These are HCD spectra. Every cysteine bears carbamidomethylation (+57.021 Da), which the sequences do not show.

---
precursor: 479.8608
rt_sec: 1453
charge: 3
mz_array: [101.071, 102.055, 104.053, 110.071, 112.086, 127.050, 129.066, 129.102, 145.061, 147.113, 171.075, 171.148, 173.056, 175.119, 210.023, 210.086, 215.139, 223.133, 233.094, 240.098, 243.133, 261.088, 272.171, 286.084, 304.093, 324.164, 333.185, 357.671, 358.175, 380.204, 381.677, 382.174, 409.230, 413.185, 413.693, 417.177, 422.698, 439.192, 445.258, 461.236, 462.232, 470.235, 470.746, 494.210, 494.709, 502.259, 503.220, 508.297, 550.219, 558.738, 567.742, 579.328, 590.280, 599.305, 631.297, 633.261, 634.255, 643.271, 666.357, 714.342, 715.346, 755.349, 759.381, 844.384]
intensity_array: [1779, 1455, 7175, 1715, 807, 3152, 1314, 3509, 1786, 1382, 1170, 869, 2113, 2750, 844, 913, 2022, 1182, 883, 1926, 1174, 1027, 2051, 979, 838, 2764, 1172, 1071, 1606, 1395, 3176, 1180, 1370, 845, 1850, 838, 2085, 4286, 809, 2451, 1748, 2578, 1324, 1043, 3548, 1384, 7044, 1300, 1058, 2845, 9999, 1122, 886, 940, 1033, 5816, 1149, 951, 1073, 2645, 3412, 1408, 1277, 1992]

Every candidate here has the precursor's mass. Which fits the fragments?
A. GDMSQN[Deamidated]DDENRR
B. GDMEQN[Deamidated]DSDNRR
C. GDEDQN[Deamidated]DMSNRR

Answer: B

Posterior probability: 95%
What each peak is: 175.119 (y1 +R) | 445.258 (y3 +NR) | 223.133 (y3 2+) | 324.164 (y5 2+ +SD) | 381.677 (y6 2+ +D) | 439.192 (y7 2+ +N[Deamidated]) | 503.220 (y8 2+ +Q) | 567.742 (y9 2+ +E) | 633.261 (y10 2+ +M) | 173.056 (b2 +GD) | 304.093 (b3 +M) | 494.210 (y8-H2O 2+) | 494.709 (y8-NH3 2+) | 558.738 (y9-H2O 2+) | 286.084 (b3-H2O) | 145.061 (a2) | 233.094 (internal ME-CO) | 261.088 (internal ME) | 101.071 (Imm-Q) | 102.055 (Imm-E) | 104.053 (Imm-M) | 112.086 (Imm-R-NH3)